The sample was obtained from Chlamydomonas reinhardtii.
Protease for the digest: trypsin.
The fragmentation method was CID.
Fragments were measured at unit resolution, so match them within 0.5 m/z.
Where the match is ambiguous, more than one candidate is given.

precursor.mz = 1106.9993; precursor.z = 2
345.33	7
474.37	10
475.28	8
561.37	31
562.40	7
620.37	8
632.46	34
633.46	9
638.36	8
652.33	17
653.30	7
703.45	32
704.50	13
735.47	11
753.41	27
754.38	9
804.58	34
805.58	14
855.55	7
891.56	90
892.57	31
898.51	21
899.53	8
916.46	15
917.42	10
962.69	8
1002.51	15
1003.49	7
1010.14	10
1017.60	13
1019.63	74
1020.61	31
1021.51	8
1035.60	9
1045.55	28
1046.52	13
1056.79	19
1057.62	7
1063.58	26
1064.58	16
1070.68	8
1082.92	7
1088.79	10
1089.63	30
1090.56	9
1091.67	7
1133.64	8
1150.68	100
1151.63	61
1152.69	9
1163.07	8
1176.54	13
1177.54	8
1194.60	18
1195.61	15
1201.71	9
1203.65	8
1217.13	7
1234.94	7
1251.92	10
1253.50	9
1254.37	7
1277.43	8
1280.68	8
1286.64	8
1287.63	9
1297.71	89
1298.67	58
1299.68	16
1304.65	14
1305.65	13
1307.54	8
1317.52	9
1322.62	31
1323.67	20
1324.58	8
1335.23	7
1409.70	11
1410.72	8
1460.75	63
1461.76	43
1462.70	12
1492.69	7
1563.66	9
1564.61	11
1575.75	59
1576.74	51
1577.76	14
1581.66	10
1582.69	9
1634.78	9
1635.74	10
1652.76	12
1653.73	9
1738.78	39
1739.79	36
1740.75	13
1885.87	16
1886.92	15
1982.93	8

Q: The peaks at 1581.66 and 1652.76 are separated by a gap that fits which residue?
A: The observed gap, 71.10, agrees with the residue mass of alanine (A), 71.04.

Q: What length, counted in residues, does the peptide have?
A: Length: 19 residues.

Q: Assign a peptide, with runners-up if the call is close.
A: TPEFYDYFMQSTAASELGR
Estimated confidence: very high, 99%

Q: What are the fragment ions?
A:
345.33 y3
474.37 y4
475.28 b4
561.37 y5
562.40 y5 iso1
620.37 b5-H2O
632.46 y6
633.46 y6 iso1
638.36 b5
703.45 y7
704.50 y7 iso1
735.47 b6-H2O
753.41 b6
754.38 b6 iso1
804.58 y8
805.58 y8 iso1
891.56 y9
892.57 y9 iso1
898.51 b7-H2O
899.53 b7-H2O iso1
916.46 b7
917.42 b7 iso1
1019.63 y10
1020.61 y10 iso1
1035.60 a8
1045.55 b8-H2O
1046.52 b8-H2O iso1
1056.79 y18++
1063.58 b8
1064.58 b8 iso1
1133.64 y11-NH3
1150.68 y11
1151.63 y11 iso1
1176.54 b9-H2O
1177.54 b9-H2O iso1
1194.60 b9
1195.61 b9 iso1
1280.68 y12-NH3
1297.71 y12
1298.67 y12 iso1
1304.65 b10-H2O
1305.65 b10-H2O iso1
1322.62 b10
1323.67 b10 iso1
1409.70 b11
1410.72 b11 iso1
1460.75 y13
1461.76 y13 iso1
1492.69 b12-H2O
1563.66 b13-H2O
1575.75 y14
1576.74 y14 iso1
1581.66 b13
1582.69 b13 iso1
1634.78 b14-H2O
1635.74 b14-NH3
1652.76 b14
1653.73 b14 iso1
1738.78 y15
1885.87 y16
1886.92 y16 iso1

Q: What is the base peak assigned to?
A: The peak at m/z 1150.68 is the ion y11, which here means the last 11 residues (MQSTAASELGR), charge 1+.

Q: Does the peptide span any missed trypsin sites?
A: Missed cleavages: none.